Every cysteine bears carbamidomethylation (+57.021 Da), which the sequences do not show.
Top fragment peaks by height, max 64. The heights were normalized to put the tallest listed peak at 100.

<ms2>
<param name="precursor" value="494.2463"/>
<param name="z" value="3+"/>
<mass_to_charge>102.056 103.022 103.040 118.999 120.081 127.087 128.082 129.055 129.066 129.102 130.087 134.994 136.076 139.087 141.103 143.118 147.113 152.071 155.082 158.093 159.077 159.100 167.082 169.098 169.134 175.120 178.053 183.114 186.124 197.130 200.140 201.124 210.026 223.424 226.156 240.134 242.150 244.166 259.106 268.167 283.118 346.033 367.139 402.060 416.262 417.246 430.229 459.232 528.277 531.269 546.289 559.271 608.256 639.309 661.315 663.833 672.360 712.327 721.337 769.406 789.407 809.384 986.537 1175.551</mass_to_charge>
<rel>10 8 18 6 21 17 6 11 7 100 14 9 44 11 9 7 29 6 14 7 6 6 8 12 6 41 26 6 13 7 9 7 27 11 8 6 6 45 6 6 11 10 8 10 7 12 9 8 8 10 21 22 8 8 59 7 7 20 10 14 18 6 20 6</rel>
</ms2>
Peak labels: 147.113 y1, 244.166 y2, 430.229 y4, 559.271 y5, 672.360 y6, 769.406 y7, 663.833 y12++, 155.082 b2, 712.327 b7, 809.384 b8, 129.102 y1-H2O, 130.087 y1-NH3, 226.156 y2-H2O, 127.087 a2, 102.056 imm. E
Candidate peptides:
#1 GPGEKDQPLEGEPK (very high, 99%)
Elemental formula: C63H101N17O24
Monoisotopic mass: 1479.7205 Da
Backbone bonds with an ion: 7 of 13
Order not shown by the fragments: G1-P2, G3-Q7, G11-E12

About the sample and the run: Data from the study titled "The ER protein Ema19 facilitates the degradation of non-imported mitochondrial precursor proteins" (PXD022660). The study's record names Chlamydomonas reinhardtii and Saccharomyces cerevisiae. Experimental condition: material: cell lysate; medium: full medium with 2% glucose; extract: GFP-Trap co-immunoprecipitation, on-bead tryptic digest. Protein cleavage by trypsin. The mass spectrometer used for acquisition was Q Exactive HF. Fragments with a clear isotope pattern were recalculated as singly charged ions.